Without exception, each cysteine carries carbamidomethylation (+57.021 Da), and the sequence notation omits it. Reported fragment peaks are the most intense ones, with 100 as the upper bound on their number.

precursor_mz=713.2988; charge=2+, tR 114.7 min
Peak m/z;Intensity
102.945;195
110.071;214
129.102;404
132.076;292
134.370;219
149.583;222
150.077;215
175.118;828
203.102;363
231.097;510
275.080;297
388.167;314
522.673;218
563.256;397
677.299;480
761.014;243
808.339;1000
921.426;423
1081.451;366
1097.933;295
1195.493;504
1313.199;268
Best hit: TENCLMNCVER
Estimated confidence: 0.99
Other candidates: none
Formula: C54H92N18O21S3; Calculated monoisotopic mass: 1424.5847 Da; Backbone bonds with an ion: 7 of 10; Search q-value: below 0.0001; Neutral mass: 1424.583 Da; Order not shown by the fragments: T1-E2, C8-E10
Assigned peaks: 808.339 is y6; 175.118 is y1; 231.097 is b2; 1195.493 is y9; 677.299 is y5; 921.426 is y7; 563.256 is y4; 1081.451 is y8; 203.102 is a2; 275.080 is int NC

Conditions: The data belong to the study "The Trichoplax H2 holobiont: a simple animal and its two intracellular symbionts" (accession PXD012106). Organism of origin: Trichoplax sp. H2. Recorded for this sample: material: whole animals. Peptides were generated by digestion with trypsin. Instrument used: Q Exactive. Fragmentation used: HCD.